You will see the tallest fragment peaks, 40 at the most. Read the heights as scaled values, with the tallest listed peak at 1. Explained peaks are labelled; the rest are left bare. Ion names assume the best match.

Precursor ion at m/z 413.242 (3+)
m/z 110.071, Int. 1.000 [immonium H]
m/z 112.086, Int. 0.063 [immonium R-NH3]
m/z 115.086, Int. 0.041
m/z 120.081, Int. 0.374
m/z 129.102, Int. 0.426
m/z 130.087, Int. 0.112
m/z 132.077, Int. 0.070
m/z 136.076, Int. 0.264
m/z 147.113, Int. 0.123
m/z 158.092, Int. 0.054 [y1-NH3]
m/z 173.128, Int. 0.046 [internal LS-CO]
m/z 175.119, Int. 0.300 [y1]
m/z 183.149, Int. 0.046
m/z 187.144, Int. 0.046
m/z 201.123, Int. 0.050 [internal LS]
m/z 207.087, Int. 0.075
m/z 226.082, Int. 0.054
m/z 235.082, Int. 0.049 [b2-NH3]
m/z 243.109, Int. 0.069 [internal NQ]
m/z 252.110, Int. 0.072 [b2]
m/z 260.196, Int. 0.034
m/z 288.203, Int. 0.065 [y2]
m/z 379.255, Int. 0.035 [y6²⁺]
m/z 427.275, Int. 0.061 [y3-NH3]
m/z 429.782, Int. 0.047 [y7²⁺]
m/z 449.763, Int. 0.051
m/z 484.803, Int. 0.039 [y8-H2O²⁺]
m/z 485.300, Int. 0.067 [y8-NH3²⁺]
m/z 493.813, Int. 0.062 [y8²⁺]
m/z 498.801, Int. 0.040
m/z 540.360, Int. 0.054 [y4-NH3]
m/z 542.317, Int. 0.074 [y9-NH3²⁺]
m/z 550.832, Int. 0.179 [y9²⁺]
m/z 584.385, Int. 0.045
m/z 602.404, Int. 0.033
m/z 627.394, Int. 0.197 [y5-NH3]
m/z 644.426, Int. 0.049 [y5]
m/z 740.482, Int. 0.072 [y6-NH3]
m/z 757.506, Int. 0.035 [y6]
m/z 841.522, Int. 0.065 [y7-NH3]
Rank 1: HNQTLSLRIR (0.99)
PTMs: none | Formula: C52H92N20O15 | Share of listed intensity explained: 60% | Neutral mass: 1236.704 Da

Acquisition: Experimental condition: run type: standard. Fragmentation used: HCD. These are synthetic peptides, not a digest.